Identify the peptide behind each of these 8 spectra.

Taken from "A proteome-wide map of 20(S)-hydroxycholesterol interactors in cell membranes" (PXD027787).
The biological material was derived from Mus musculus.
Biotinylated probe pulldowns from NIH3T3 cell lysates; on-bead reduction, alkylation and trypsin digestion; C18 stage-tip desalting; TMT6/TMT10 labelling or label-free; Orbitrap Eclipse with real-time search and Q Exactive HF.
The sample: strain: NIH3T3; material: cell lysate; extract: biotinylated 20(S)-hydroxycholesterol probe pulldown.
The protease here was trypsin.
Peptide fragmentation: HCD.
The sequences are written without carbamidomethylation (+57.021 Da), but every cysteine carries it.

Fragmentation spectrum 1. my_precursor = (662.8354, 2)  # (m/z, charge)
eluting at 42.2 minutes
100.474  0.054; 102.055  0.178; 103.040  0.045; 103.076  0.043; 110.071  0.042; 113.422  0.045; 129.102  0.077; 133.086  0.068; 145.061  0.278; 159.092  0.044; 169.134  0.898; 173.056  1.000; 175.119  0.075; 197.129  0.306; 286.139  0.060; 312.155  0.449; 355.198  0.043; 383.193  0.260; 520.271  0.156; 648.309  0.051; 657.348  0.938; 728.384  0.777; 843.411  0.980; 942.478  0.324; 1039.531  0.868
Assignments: y1 +R = 175.119, y5 = 657.348, y6 +A = 728.384, y7 +D = 843.411, y8 +V = 942.478, y9 +P = 1039.531, y9^2+ = 520.271, b1 +(carb)-E = 173.056, b2 +I = 286.139, b3 +P = 383.193, a1 = 145.061, a3 = 355.198, int. PV-CO = 169.134, int. PV = 197.129, int. PVD = 312.155, imm. E = 102.055, imm. W = 159.092
Candidate: (carb)-EIPVDAPWQAR, 0.90

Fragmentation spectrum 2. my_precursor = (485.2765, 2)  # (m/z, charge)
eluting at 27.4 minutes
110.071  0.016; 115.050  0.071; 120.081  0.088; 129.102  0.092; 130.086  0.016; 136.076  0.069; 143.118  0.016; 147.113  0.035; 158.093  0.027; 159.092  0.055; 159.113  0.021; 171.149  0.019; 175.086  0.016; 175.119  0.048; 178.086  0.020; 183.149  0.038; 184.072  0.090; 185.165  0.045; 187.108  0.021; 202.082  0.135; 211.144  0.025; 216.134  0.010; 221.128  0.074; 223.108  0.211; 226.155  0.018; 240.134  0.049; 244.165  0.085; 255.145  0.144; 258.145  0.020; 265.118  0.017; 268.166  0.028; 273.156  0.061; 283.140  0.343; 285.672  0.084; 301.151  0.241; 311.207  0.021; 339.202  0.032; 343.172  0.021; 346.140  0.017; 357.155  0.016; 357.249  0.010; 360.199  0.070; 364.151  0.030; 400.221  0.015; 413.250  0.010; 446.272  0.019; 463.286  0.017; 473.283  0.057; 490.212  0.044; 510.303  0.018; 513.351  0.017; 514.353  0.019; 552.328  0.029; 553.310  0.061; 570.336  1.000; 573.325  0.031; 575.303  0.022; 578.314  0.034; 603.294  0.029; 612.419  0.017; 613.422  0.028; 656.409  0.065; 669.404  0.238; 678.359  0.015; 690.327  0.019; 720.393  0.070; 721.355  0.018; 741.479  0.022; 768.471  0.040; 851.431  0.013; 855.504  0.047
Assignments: y1 +R = 175.119, y4 +GAG = 360.199, y5 +L = 473.283, y6 +P = 570.336, y6^2+ = 285.672, y7 +V = 669.404, y8 +V = 768.471, y9 +S = 855.504, b1 +(carb)-A = 115.050, b2 +S = 202.082, b3 +V = 301.151, b4 +V = 400.221, y1-NH3 = 158.093, y4-NH3 = 343.172, y6-NH3 = 553.310, b2-H2O = 184.072, b3-H2O = 283.140, a3 = 273.156, int. SV-CO = 159.113, int. PL-CO = 183.149, int. SV = 187.108, int. PL = 211.144, int. PLG = 268.166, int. PLGA = 339.202
Candidate: (carb)-ASVVPLGAGR, 0.85

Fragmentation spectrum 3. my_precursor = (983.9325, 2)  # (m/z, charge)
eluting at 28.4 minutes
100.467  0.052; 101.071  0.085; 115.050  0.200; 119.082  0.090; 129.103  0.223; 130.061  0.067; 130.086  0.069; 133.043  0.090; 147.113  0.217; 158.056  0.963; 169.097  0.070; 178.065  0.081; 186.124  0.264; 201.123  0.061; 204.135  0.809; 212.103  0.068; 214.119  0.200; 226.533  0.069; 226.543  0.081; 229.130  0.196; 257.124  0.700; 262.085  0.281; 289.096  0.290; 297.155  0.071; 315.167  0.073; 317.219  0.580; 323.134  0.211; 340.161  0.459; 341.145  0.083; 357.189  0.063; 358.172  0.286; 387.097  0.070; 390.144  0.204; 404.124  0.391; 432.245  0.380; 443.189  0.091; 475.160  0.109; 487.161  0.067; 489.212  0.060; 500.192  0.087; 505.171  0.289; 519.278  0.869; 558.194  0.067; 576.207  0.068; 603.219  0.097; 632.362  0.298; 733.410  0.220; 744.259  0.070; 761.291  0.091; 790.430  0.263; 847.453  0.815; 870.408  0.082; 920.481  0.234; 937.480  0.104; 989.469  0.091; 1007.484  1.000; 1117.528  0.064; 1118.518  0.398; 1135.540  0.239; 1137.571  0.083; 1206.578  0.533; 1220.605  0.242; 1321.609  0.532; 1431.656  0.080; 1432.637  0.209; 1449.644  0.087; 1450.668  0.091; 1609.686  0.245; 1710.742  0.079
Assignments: y1 +K = 147.113, y2 +G = 204.135, y3 +L = 317.219, y4 +D = 432.245, y5 +S = 519.278, y6 +L = 632.362, y7 +T = 733.410, y8 +G = 790.430, y9 +G = 847.453, y10 +C = 1007.484, y11 +Q = 1135.540, y12 +A = 1206.578, y13 +D = 1321.609, y15 +CQ = 1609.686, y16 +T = 1710.742, b1 +(carb)-N = 158.056, b2 +V = 257.124, b3 +T = 358.172, b6 +CQD = 761.291, y1-H2O = 129.103, y1-NH3 = 130.086, y2-H2O = 186.124, y10-H2O = 989.469, y11-H2O = 1117.528, y11-NH3 = 1118.518, y14-H2O = 1431.656, y14-NH3 = 1432.637, b3-H2O = 340.161, b3-NH3 = 341.145, b4-H2O = 500.192, b6-NH3 = 744.259, a1 = 130.061, a2 = 229.130, int. GG = 115.050, int. VT = 201.123, int. TC = 262.085, int. CQ = 289.096, int. TCQ = 390.144, int. CQD = 404.124, int. QDAQ = 443.189, int. CQDA = 475.160, int. VTCQ = 489.212, int. TCQD = 505.171, imm. Q = 101.071, imm. C(cam) = 133.043
Candidate: (carb)-NVTCQDAQCGGTLSDLGK, 0.85

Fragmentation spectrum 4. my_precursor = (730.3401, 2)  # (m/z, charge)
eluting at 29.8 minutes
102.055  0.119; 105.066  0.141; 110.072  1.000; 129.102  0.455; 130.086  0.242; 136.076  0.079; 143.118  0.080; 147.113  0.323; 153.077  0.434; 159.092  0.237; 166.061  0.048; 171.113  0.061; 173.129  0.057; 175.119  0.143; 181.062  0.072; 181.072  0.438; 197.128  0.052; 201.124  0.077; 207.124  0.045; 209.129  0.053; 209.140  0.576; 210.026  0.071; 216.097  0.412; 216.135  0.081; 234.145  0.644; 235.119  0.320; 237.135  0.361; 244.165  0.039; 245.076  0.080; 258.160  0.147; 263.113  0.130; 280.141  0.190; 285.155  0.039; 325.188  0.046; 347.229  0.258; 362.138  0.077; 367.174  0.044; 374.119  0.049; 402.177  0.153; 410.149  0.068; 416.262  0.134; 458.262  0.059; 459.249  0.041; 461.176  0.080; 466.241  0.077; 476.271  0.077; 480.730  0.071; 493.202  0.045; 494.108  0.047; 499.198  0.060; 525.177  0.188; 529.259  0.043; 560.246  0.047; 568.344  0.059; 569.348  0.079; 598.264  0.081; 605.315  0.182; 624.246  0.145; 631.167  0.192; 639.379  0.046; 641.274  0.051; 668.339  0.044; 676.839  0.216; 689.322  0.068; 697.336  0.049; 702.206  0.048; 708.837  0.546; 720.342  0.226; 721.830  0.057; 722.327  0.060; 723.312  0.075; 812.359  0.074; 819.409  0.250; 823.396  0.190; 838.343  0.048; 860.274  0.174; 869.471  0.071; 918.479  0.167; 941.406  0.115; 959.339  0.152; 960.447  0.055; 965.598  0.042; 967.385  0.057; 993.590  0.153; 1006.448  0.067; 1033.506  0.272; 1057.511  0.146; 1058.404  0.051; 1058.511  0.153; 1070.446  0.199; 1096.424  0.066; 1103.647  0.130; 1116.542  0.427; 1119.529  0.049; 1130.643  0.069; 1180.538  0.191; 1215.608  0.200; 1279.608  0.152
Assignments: y1 +K = 147.113, y2 +S = 234.145, y3 +L = 347.229, y4 +E = 476.271, y5 +E = 605.315, y6 +D = 720.342, y7 +V = 819.409, y8 +V = 918.479, y9 +D = 1033.506, y10 +M(ox) = 1180.538, y11 +V = 1279.608, b1 +(carb)-H = 181.072, b2 +V = 280.141, b5 +M(ox)DV = 641.274, y1-H2O = 129.102, y1-NH3 = 130.086, y2-H2O = 216.135, y4-H2O = 458.262, y4-NH3 = 459.249, y10-CH4SO = 1116.542, y11-CH4SO = 1215.608, b6-H2O = 722.327, a1 = 153.077, p-NH3^2+ = 721.830, int. VM(ox)D = 362.138, int. DEE = 374.119, imm. E = 102.055, imm. H = 110.072
Candidate: (carb)-HVM(ox)DVVDEELSK, 0.90

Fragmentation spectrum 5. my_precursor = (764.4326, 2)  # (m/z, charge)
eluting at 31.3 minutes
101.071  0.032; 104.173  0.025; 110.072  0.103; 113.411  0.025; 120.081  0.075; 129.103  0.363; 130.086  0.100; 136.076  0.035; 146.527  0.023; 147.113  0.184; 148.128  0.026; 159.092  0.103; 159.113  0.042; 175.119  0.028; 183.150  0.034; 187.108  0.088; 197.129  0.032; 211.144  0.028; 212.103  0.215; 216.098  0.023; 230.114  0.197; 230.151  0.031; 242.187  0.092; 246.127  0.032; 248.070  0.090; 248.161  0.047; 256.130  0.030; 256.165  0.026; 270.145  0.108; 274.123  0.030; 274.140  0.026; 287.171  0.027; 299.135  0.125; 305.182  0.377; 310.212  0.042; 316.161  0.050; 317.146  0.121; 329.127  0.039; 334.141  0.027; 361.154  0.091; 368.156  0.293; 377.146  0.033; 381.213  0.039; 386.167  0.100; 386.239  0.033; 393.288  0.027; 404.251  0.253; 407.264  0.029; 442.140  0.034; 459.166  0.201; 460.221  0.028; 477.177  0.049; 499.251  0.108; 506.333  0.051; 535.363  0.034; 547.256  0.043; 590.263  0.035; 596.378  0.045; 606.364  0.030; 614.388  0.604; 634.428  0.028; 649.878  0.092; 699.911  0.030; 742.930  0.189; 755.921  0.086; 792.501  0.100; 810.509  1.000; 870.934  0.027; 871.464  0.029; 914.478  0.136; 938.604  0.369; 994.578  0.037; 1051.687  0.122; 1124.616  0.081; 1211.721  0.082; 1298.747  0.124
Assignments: y1 +K = 147.113, y2 +T = 248.161, y3 +G = 305.182, y4 +V = 404.251, y6 +PI = 614.388, y8 +PV = 810.509, y9 +K = 938.604, y10 +L = 1051.687, y11 +C = 1211.721, y11^2+ = 606.364, y12 +S = 1298.747, y12^2+ = 649.878, b2 +(carb)-SV = 230.114, b3 +S = 317.146, b4 +C = 477.177, b5 +L = 590.263, b8 +KPV = 914.478, b10 +PI = 1124.616, y1-H2O = 129.103, y1-NH3 = 130.086, y2-H2O = 230.151, y3-H2O = 287.171, y4-H2O = 386.239, y6-H2O = 596.378, y8-H2O = 792.501, b2-H2O = 212.103, b3-H2O = 299.135, b4-H2O = 459.166, p-NH3^2+ = 755.921, int. VS-CO = 159.113, int. PI-CO = 183.150, int. VS = 187.108, int. PV = 197.129, int. PI = 211.144, int. LK = 242.187, int. CL-CO = 246.127, int. SC = 248.070, int. CL = 274.123, int. VPI = 310.212, int. SCL = 361.154, int. PVPI = 407.264, int. VSCL = 460.221, int. PVPIV = 506.333
Candidate: (carb)-SVSCLKPVPIVGTK, 0.90

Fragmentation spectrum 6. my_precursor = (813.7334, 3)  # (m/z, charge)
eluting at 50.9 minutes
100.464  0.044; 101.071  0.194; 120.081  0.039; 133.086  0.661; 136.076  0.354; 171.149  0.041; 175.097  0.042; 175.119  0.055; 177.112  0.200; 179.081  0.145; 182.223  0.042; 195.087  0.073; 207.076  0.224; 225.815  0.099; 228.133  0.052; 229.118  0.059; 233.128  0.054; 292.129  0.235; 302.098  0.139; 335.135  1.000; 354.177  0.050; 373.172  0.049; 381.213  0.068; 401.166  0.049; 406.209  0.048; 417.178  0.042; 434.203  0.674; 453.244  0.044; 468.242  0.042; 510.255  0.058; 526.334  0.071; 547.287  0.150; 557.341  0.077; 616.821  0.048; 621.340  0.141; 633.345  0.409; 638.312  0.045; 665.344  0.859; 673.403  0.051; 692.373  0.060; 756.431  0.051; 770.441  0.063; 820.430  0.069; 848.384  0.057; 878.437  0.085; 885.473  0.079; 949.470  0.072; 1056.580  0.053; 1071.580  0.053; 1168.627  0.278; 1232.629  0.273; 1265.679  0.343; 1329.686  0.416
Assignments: y1 +R = 175.119, y5 = 621.340, y6 +A = 692.373, y7 +Q = 820.430, y8 +E = 949.470, y11 +PSV = 1232.629, y11^2+ = 616.821, y12 +P = 1329.686, y12^2+ = 665.344, b1 +(carb)-Y = 207.076, b2 +Q = 335.135, b3 +V = 434.203, b4 +L = 547.287, b7 +DGE = 848.384, y5-CH4SO = 557.341, y7-CH4SO = 756.431, y8-CH4SO = 885.473, y10-CH4SO = 1071.580, y11-CH4SO = 1168.627, y12-CH4SO = 1265.679, y12-CH4SO^2+ = 633.345, b3-NH3 = 417.178, a1 = 179.081, a3 = 406.209, int. QV = 228.133, int. LD = 229.118, int. DGE = 302.098, int. PPSV = 381.213, int. DGEV = 401.166, int. PPSVE = 510.255, int. PPSVEQ = 638.312, imm. Q = 101.071, imm. Y = 136.076
Candidate: (carb)-YQVLDGEVYPPSVEQASVLM(ox)R, 0.90

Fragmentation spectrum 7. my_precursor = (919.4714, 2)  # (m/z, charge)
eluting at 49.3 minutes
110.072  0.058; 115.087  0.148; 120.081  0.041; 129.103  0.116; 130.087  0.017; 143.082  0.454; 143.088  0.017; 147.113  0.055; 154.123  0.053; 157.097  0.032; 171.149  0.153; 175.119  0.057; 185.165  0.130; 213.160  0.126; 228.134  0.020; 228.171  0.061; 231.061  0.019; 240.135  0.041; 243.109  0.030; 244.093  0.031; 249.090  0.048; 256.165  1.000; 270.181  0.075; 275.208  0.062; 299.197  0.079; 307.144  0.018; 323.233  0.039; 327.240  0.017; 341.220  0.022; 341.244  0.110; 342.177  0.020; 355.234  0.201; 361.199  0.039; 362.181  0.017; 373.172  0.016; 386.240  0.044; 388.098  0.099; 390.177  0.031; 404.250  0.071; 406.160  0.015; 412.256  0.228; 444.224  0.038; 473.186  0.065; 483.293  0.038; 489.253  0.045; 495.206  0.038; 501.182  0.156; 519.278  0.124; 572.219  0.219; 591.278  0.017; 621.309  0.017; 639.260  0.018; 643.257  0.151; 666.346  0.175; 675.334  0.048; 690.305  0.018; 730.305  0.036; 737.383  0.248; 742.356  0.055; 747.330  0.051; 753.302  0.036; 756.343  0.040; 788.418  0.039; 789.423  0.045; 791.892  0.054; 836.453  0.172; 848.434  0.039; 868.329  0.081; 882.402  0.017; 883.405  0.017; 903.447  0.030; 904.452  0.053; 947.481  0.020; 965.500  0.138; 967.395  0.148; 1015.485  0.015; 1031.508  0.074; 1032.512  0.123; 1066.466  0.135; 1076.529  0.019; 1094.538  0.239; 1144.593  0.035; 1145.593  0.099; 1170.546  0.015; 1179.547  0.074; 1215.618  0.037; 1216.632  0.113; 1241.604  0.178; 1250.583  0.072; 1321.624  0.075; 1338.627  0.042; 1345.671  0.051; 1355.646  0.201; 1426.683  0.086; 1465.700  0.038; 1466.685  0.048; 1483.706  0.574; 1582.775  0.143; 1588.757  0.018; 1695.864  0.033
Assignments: y1 +K = 147.113, y2 +K = 275.208, y3 +E = 404.250, y4 +D = 519.278, y5 +F = 666.346, y6 +A = 737.383, y7 +V = 836.453, y8 +E = 965.500, y9 +E = 1094.538, y10 +F = 1241.604, y10^2+ = 621.309, y11 +N = 1355.646, y12 +A = 1426.683, y13 +G = 1483.706, y13^2+ = 742.356, y14 +V = 1582.775, y14^2+ = 791.892, y15 +L = 1695.864, y15^2+ = 848.434, b1 +(carb)-V = 143.082, b2 +L = 256.165, b3 +V = 355.234, b4 +G = 412.256, b5 +A = 483.293, y1-H2O = 129.103, y1-NH3 = 130.087, y3-H2O = 386.240, y8-H2O = 947.481, y9-H2O = 1076.529, y11-NH3 = 1338.627, y13-H2O = 1465.700, y13-NH3 = 1466.685, a1 = 115.087, a2 = 228.171, a3 = 327.240, int. VG = 157.097, int. LV-CO = 185.165, int. LV = 213.160, int. VGA = 228.134, int. GAN = 243.109, int. LVG = 270.181, int. LVGA = 341.220, int. VGAN = 342.177, int. DEK = 373.172, int. GANF = 390.177, int. FEE = 406.160, imm. F = 120.081
Candidate: (carb)-VLVGANFEEVAFDEKK, 0.90

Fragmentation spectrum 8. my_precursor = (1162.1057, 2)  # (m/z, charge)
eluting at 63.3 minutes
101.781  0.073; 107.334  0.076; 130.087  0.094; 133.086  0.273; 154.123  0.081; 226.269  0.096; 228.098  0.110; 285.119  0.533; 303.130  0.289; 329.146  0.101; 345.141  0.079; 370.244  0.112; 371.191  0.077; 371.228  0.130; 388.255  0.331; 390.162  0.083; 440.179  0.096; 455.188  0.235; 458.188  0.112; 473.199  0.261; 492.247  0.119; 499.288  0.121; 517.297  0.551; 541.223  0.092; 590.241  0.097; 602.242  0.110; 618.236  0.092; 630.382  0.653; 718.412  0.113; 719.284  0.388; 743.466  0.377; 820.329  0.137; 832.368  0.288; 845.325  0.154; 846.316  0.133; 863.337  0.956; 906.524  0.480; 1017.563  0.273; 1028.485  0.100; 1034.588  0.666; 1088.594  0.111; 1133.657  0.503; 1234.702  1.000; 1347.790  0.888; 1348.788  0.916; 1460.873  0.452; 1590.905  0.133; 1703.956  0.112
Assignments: y3 +QIK = 388.255, y4 +E = 517.297, y5 +L = 630.382, y6 +L = 743.466, y7 +Y = 906.524, y8 +Q = 1034.588, y9 +V = 1133.657, y10 +T = 1234.702, y11 +L = 1347.790, y12 +I = 1460.873, y14 +NE = 1703.956, b3 +(carb)-TTG = 303.130, b4 +S = 390.162, b8 = 863.337, y1-NH3 = 130.087, y3-H2O = 370.244, y3-NH3 = 371.228, y4-H2O = 499.288, y8-NH3 = 1017.563, b2-H2O = 228.098, b3-H2O = 285.119, b5-H2O = 473.199, b6-H2O = 602.242, b8-H2O = 845.325, b8-NH3 = 846.316, int. TEN = 345.141, int. LEQ = 371.191, int. TVQY = 492.247, y11 iso1 = 1348.788
Candidate: (carb)-TTGSTENEILTVQYLLEQIK, 0.85